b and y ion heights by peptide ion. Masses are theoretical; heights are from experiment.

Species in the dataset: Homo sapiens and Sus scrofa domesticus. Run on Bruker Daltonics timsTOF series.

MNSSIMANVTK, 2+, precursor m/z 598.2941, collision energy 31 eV
246.09 / 58 b2
248.16 / 49 y2
347.23 / 52 y3
420.15 / 100 b4
461.27 / 50 y4
532.31 / 42 y5
533.24 / 82 b5
663.35 / 83 y6
664.28 / 10 b6
776.43 / 44 y7
863.47 / 89 y8
950.50 / 61 y9
1064.54 / 88 y10

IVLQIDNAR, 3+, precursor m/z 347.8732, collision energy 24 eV
246.16 / 49 y2
326.24 / 81 b3
360.20 / 57 y3
454.30 / 62 b4
475.23 / 100 y4
588.31 / 7 y5
716.37 / 46 y6

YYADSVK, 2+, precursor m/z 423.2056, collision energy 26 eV
327.13 / 44 b2
333.21 / 46 y3
448.24 / 52 y4
519.28 / 100 y5
682.34 / 38 y6

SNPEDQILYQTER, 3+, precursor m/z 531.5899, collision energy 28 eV
202.08 / 40 b2
304.16 / 46 y2
348.67 / 56 y5++
405.21 / 45 y3
405.21 / 40 y6++
428.18 / 48 b4
533.27 / 78 y4
583.30 / 17 y9++
671.26 / 54 b6
696.33 / 100 y5
696.34 / 68 y11++
784.35 / 15 b7
809.42 / 26 y6
922.50 / 56 y7

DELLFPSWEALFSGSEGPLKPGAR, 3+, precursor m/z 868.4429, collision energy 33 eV
245.08 / 68 b2
358.16 / 43 b3
471.24 / 83 b4
506.28 / 69 y10++
618.31 / 86 b5
738.46 / 68 y7
743.90 / 52 y15++
795.48 / 60 y8
808.43 / 10 y16++
993.51 / 100 y19++
1067.04 / 93 y20++
1123.58 / 31 y21++
1180.13 / 42 y22++

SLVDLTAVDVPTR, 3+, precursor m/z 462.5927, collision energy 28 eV
373.22 / 65 y3
472.29 / 100 y4
528.30 / 56 b5
587.31 / 45 y5
629.35 / 42 b6
858.47 / 67 y8

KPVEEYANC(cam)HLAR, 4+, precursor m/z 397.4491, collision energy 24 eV
226.15 / 39 b2
246.16 / 88 y2
325.22 / 66 b3
328.67 / 77 y5++
359.24 / 81 y3
385.69 / 49 y6++
409.21 / 44 b7++
421.21 / 60 y7++
454.27 / 47 b4
496.30 / 100 y4
502.74 / 55 y8++
583.31 / 77 b5
656.33 / 20 y5
746.37 / 33 b6
770.37 / 71 y6
841.41 / 33 y7
1004.47 / 17 y8

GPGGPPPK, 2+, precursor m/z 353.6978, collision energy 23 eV
212.10 / 5 b3
244.17 / 13 y2
269.12 / 3 b4
341.22 / 32 y3
366.18 / 9 b5
438.27 / 32 y4
463.23 / 8 b6
495.29 / 15 y5
552.31 / 100 y6
560.28 / 3 b7
649.37 / 3 y7

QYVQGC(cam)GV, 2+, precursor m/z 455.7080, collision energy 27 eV
292.13 / 66 b2
335.14 / 31 y3
391.20 / 100 b3
392.16 / 45 y4
519.26 / 85 b4
520.22 / 34 y5
576.28 / 45 b5
736.31 / 15 b6
793.33 / 44 b7

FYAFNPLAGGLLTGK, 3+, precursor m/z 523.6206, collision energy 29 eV
204.13 / 66 y2
305.18 / 82 y3
311.14 / 36 b2
382.18 / 54 b3
418.27 / 29 y4
529.24 / 55 b4
531.35 / 39 y5
588.37 / 42 y6
643.29 / 38 b5
645.39 / 100 y7
716.43 / 53 y8
740.34 / 42 b6
829.51 / 34 y9
926.57 / 61 y10

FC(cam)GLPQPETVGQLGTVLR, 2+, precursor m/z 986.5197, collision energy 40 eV
308.11 / 23 b2
365.13 / 59 b3
387.27 / 49 y3
478.21 / 45 b4
545.34 / 60 y5
575.26 / 38 b5
658.42 / 31 y6
703.32 / 100 b6
786.48 / 38 y7
843.50 / 79 y8
929.42 / 36 b8
942.57 / 22 y9
1043.62 / 22 y10
1129.53 / 21 b10
1269.72 / 19 y12
1494.83 / 36 y14

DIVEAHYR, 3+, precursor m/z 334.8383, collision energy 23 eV
338.18 / 41 y2
475.24 / 35 y3
546.28 / 100 y4
675.32 / 41 y5
774.39 / 19 y6